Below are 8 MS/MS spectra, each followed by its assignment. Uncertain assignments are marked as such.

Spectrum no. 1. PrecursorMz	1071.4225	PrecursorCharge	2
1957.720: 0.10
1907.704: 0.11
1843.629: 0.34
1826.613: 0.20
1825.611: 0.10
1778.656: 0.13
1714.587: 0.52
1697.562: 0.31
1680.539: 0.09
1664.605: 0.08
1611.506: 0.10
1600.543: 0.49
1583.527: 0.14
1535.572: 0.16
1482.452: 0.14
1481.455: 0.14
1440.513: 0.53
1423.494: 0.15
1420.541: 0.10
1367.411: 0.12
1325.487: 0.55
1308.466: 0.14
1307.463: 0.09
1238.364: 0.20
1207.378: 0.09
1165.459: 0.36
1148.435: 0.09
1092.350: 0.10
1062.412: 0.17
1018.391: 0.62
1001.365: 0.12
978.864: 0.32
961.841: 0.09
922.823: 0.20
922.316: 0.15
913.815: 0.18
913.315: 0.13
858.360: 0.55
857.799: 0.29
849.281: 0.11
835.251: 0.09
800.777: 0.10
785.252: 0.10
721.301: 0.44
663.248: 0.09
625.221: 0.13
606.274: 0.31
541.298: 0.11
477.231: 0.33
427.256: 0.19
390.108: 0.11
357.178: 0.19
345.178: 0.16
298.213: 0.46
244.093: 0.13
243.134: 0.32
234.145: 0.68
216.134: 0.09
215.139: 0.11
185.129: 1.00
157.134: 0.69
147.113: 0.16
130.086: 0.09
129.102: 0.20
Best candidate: ALLENC[Carbamidomethyl]DC[Carbamidomethyl]FC[Carbamidomethyl]HDENESK picked at isotope +1
Match probability: 99%
Calculated mass: 2139.8296 Da
Bonds covered: 15 of 16
Identified fragments: 129.102 (y1-H2O) | 130.086 (y1-NH3) | 147.113 (y1) | 157.134 (a2) | 185.129 (b2) | 215.139 (LE-CO internal) | 216.134 (y2-H2O) | 234.145 (y2) | 243.134 (LE internal) | 244.093 (EN internal) | 298.213 (b3) | 345.178 (y3-H2O) | 357.178 (LEN internal) | 390.108 (NC[Carbamidomethyl]D internal) | 427.256 (b4) | 477.231 (y4) | 541.298 (b5) | 606.274 (y5) | 663.248 (y10++) | 721.301 (y6) | 800.777 (y12++) | 849.281 (y13-NH3++) | 857.799 (y13++) | 858.360 (y7) | 913.315 (y14-H2O++) | 913.815 (y14-NH3++) | 922.316 (y14++) | 922.823 (y14++ 13C) | 978.864 (y15++) | 1001.365 (y8-NH3) | 1018.391 (y8) | 1062.412 (precursor-NH3++) | 1148.435 (y9-NH3) | 1165.459 (y9) | 1308.466 (y10-NH3) | 1325.487 (y10) | 1420.541 (b11) | 1423.494 (y11-NH3) | 1440.513 (y11) | 1535.572 (b12) | 1583.527 (y12-NH3) | 1600.543 (y12) | 1664.605 (b13) | 1697.562 (y13-NH3) | 1714.587 (y13) | 1778.656 (b14) | 1825.611 (y14-H2O) | 1826.613 (y14-NH3) | 1843.629 (y14) | 1907.704 (b15)

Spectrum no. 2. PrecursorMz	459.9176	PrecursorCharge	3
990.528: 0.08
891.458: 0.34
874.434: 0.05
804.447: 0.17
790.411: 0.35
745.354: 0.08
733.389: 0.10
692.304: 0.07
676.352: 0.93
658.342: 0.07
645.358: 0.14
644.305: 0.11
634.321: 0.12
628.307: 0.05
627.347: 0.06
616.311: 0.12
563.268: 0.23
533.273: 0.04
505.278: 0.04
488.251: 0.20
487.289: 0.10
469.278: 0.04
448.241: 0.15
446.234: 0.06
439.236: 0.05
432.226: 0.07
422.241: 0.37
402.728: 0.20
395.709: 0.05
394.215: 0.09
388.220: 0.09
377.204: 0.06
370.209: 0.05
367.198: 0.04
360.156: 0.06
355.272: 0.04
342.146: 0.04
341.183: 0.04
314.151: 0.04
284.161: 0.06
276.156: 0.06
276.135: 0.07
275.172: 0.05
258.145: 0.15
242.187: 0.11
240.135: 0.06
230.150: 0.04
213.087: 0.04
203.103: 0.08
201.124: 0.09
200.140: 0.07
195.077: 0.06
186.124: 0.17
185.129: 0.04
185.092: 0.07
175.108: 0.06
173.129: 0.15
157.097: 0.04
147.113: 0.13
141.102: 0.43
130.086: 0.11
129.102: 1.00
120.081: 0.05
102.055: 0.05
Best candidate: no reliable match

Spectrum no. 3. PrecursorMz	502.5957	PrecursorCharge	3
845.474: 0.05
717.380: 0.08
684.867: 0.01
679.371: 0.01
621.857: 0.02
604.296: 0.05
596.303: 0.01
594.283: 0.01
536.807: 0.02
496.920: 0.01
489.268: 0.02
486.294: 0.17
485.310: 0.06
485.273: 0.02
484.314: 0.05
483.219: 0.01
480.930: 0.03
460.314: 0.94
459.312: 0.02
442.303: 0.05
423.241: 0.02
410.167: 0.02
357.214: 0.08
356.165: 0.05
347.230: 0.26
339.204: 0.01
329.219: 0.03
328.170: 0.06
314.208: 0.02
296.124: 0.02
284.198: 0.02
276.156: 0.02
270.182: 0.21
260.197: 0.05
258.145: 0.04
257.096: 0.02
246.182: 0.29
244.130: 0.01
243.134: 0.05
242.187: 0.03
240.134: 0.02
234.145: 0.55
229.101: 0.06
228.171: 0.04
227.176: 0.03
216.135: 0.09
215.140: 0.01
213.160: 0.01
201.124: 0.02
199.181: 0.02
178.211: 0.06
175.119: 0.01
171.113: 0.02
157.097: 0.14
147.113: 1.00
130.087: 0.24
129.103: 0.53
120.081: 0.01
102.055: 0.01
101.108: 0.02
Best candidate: M[Oxidation]DGLNIKIDNVEK picked at isotope +1
Match probability: 99%
Calculated mass: 1503.7603 Da
Bonds covered: 9 of 12
Identified fragments: 101.108 (immonium K) | 102.055 (immonium E) | 129.103 (y1-H2O) | 130.087 (y1-NH3) | 147.113 (y1) | 258.145 (y2-H2O) | 276.156 (y2) | 357.214 (y3-H2O) | 423.241 (y7++) | 480.930 (precursor-CH4SO+++) | 483.219 (b5-CH4SO) | 489.268 (y4) | 536.807 (y9++) | 596.303 (b6-CH4SO) | 604.296 (y5) | 621.857 (y11++) | 679.371 (y12++) | 717.380 (y6) | 845.474 (y7)

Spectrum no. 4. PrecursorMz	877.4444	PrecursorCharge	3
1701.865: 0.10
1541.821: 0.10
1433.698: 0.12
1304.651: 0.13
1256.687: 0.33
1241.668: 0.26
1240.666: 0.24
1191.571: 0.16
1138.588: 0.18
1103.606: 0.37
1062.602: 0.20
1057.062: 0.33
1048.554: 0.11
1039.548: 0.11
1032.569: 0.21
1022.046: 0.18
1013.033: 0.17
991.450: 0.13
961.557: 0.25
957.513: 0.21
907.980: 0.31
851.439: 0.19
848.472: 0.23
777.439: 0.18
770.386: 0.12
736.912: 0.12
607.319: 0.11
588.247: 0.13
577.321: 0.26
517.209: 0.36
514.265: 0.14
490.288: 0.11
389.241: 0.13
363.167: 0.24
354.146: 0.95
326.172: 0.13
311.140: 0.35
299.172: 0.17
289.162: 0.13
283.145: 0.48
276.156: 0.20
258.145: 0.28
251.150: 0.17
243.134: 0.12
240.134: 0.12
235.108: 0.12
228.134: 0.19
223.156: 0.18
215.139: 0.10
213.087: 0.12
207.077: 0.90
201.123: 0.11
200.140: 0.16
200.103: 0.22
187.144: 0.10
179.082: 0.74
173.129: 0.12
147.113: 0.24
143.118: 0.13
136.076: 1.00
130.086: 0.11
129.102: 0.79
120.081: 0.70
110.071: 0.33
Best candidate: [Acetyl]-YFYAQVIDDSKGHTIASISTIEK picked at isotope +2
Match probability: 98%
Calculated mass: 2627.3119 Da
Bonds covered: 15 of 22
Identified fragments: 110.071 (immonium H) | 120.081 (immonium F) | 129.102 (y1-H2O) | 130.086 (y1-NH3) | 136.076 (immonium Y) | 147.113 (y1) | 258.145 (y2-H2O) | 276.156 (y2) | 289.162 (y5++) | 299.172 (AQV internal) | 363.167 (YAQ internal) | 389.241 (y3) | 490.288 (y4) | 577.321 (y5) | 777.439 (y7) | 848.472 (y8) | 851.439 (y16++) | 907.980 (y17++) | 957.513 (y18++) | 961.557 (y9) | 1013.033 (y19-NH3++) | 1048.554 (y20-NH3++) | 1057.062 (y20++) | 1062.602 (y10) | 1138.588 (y21++) | 1256.687 (y12) | 1701.865 (y16)

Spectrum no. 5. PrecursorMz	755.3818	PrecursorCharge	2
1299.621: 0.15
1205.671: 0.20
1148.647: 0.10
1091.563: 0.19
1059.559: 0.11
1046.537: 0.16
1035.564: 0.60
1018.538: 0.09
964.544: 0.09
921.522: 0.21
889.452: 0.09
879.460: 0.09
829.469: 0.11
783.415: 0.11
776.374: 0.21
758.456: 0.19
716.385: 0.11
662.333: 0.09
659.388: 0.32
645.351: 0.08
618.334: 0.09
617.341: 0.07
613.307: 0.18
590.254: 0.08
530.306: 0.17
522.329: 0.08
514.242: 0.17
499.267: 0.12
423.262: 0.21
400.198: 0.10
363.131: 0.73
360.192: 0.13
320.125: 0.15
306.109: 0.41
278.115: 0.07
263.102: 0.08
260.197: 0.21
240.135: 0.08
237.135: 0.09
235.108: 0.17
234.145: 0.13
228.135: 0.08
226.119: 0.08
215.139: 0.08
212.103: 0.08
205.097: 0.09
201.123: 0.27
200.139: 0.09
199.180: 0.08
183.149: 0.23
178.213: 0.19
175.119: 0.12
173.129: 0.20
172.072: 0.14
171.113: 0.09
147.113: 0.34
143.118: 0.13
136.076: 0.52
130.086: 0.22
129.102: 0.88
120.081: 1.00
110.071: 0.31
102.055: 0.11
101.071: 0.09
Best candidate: [Acetyl]-DFGINYVHVYIK
Match probability: 90%
Calculated mass: 1508.7664 Da
Bonds covered: 10 of 11
Identified fragments: 110.071 (immonium H) | 120.081 (immonium F) | 129.102 (y1-H2O) | 130.086 (y1-NH3) | 136.076 (immonium Y) | 147.113 (y1) | 260.197 (y2) | 400.198 (YVH internal) | 423.262 (y3) | 499.267 (YVHV internal) | 514.242 (NYVH internal) | 522.329 (y4) | 659.388 (y5) | 758.456 (y6) | 921.522 (y7) | 1018.538 (y8-NH3) | 1035.564 (y8) | 1148.647 (y9) | 1205.671 (y10)

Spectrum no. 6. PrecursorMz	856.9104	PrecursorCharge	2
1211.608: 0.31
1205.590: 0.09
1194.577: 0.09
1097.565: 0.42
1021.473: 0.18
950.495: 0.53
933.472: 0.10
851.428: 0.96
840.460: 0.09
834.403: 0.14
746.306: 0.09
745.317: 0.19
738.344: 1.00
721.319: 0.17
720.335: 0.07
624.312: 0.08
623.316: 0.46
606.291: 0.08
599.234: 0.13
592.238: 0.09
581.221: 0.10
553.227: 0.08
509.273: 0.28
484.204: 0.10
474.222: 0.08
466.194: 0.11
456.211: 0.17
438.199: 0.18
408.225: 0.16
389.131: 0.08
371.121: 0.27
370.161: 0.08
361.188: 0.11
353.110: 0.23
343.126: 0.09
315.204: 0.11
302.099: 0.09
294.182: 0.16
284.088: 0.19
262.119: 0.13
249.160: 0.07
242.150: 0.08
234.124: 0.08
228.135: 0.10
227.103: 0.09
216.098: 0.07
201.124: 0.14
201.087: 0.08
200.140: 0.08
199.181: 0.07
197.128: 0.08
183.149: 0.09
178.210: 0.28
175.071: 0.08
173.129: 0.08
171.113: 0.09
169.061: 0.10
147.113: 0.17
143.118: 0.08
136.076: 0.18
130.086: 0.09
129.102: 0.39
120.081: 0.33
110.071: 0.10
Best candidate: EGDSLNFVIN[Deamidated]NTNFK
Match probability: 55%
Lower-ranked matches: EGDSLNFVINN[Deamidated]TNFK (confidence 45%)
The doubt is over which residue is modified.
Identified fragments under the best match: 120.081 (immonium F) | 129.102 (y1-H2O) | 130.086 (y1-NH3) | 147.113 (y1) | 169.061 (b2-H2O) | 173.129 (SL-CO internal) | 200.140 (LN-CO internal) | 201.124 (SL internal) | 216.098 (NT internal) | 228.135 (LN internal) | 234.124 (NF-CO internal) | 262.119 (NF internal) | 284.088 (b3-H2O) | 294.182 (y2) | 302.099 (b3) | 361.188 (NFV internal) | 371.121 (b4-H2O) | 389.131 (b4) | 408.225 (y3) | 484.204 (b5-H2O) | 509.273 (y4) | 599.234 (b6-NH3) | 623.316 (y5) | 624.312 (y5 13C) | 720.335 (y6-H2O) | 721.319 (y6-NH3) | 738.344 (y6) | 745.317 (b7-H2O) | 746.306 (b7-NH3) | 834.403 (y7-NH3) | 851.428 (y7) | 933.472 (y8-NH3) | 950.495 (y8) | 1097.565 (y9) | 1194.577 (y10-NH3) | 1211.608 (y10)

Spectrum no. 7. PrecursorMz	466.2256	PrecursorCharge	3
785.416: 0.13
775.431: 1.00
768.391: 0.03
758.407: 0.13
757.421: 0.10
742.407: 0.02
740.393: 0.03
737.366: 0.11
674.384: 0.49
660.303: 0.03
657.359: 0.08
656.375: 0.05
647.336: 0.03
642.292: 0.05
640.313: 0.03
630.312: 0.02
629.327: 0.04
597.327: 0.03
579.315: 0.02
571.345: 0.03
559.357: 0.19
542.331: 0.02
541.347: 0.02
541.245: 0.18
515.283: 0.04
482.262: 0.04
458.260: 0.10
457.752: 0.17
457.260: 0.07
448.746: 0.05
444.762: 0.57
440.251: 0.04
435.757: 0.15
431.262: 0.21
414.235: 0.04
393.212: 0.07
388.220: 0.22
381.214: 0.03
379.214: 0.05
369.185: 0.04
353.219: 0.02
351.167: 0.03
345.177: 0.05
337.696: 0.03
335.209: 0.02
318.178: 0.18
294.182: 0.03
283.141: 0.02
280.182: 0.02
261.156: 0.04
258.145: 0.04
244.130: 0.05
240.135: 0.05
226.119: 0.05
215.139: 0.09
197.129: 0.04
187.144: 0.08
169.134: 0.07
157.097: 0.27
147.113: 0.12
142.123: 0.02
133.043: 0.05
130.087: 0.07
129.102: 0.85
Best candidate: none found

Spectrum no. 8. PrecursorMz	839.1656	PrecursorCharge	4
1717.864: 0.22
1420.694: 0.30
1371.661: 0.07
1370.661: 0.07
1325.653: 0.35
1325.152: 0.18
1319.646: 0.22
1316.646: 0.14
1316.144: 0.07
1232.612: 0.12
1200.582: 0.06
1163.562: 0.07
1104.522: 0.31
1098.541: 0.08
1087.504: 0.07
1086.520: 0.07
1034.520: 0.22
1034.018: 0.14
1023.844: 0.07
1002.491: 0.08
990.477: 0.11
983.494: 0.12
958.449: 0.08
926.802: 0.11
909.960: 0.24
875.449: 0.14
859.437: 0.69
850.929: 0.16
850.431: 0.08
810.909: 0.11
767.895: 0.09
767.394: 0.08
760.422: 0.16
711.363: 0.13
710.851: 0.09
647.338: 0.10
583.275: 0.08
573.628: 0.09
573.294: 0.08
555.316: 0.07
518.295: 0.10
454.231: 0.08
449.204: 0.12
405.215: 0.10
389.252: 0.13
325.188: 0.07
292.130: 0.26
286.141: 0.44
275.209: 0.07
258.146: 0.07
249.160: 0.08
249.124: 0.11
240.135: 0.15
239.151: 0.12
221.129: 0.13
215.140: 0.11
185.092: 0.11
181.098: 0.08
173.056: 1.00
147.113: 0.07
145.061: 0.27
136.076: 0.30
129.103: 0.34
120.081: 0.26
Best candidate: [Acetyl]-EIYQKPLNEETFTPSITSKNDDLEENKK picked at isotope +1
Match probability: 60%
Lower-ranked matches: [Acetyl]-EIYQKPLN[Deamidated]EETFTPSITSKNDDLEENKK (confidence 30%); none of these (confidence 10%)
Identified fragments under the best match: 120.081 (immonium F) | 129.103 (y1-H2O) | 136.076 (immonium Y) | 147.113 (y1) | 185.092 (PS internal) | 215.140 (IT internal) | 221.129 (TF-CO internal) | 249.124 (TF internal) | 275.209 (y2) | 286.141 (TPS internal) | 292.130 (YQ internal) | 325.188 (PLN internal) | 389.252 (y3) | 405.215 (IYQ internal) | 454.231 (PLNE internal) | 518.295 (y4) | 573.294 (y15+++) | 573.628 (y15+++ 13C) | 583.275 (PLNEE internal) | 647.338 (y5) | 710.851 (y12++) | 711.363 (y12++ 13C) | 760.422 (y6) | 767.394 (y13++) | 767.895 (y26++++) | 810.909 (y14++) | 850.431 (y15-H2O++) | 850.929 (y15-NH3++) | 859.437 (y15++) | 875.449 (y7) | 909.960 (y16++) | 983.494 (y17++) | 990.477 (y8) | 1034.018 (y18++) | 1034.520 (y18++ 13C) | 1098.541 (y19++) | 1104.522 (y9) | 1232.612 (y10) | 1316.144 (y23-H2O++) | 1316.646 (y23-NH3++) | 1319.646 (y11) | 1325.152 (y23++) | 1325.653 (y23++ 13C) | 1370.661 (b11-NH3) | 1371.661 (b11-NH3 13C) | 1420.694 (y12) | 1717.864 (y15)

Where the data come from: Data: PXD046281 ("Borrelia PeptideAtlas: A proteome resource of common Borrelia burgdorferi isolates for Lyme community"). The sample was taken from Borreliella burgdorferi.